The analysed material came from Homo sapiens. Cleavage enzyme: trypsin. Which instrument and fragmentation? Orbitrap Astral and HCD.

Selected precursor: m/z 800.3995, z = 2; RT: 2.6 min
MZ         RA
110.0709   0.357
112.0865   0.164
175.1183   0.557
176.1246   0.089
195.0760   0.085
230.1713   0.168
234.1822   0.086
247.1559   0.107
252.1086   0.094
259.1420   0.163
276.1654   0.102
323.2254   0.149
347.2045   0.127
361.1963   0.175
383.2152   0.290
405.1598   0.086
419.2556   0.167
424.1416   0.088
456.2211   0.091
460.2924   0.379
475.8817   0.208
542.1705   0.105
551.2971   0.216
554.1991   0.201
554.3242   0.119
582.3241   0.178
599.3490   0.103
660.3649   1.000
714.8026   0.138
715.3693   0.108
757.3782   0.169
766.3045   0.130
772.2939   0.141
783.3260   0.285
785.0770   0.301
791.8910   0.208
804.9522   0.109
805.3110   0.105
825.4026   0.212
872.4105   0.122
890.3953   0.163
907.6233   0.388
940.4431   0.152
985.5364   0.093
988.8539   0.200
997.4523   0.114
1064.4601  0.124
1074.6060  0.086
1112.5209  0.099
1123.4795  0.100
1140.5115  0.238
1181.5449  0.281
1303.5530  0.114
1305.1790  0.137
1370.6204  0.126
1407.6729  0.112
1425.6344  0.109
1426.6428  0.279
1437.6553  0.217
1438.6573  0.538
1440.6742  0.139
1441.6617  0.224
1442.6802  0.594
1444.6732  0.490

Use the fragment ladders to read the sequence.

The precursor is at m/z 800.3995, its charge is 2+, and its neutral mass is 1598.784 Da.

y series (read from the C-terminus; start 19.018, water plus a proton):
y1 175.1183: +156.1005 = R
y2 276.1654: +101.0471 = T
y3 347.2045: +71.0391 = A
y4 460.2924: +113.0879 = L/I
y6 660.3649: +200.0725 = a gap consistent with A + E
y(n) 1181.5449: +521.1800 = a gap that this step does not resolve
Beyond the last y ion, up to the whole peptide (MH+): 418.25 = N with the terminal +304.21

Start at 1.007 (a proton) and follow the b series from the N-terminus:
b1 419.2556: +418.2483 = N with the terminal +304.21
b2 582.3241: +163.0685 = Y
b4 825.4026: +243.0785 = a gap consistent with D + Q, or E + N
b5 940.4431: +115.0405 = D
b7 1140.5115: +200.0684 = a gap consistent with A + E

That gives [TMTpro]-NY<gap 243.0785>D<gap 200.0684>LATR; these steps do not settle the rest. Any L could be I.

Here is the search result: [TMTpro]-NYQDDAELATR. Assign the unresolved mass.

QD accounts for the 243.0785 gap (calc. 243.086).
AE accounts for the 200.0684 gap (calc. 200.080).
The peptide's calculated mass is 1598.786 Da.

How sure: near certain, 99%
Fragment assignments:
175.1183,y1 +R
276.1654,y2 +T
347.2045,y3 +A
460.2924,y4 +L
660.3649,y6 +AE
1181.5449,y10
419.2556,b1 +[TMTpro]-N
582.3241,b2 +Y
825.4026,b4 +QD
940.4431,b5 +D
1140.5115,b7 +AE
259.1420,y2-NH3
757.3782,y7-H2O
872.4105,y8-H2O
1123.4795,b7-NH3
1407.6729,b10-H2O
554.3242,a2
1112.5209,a7
791.8910,p-NH3++
112.0865,imm(R-NH3)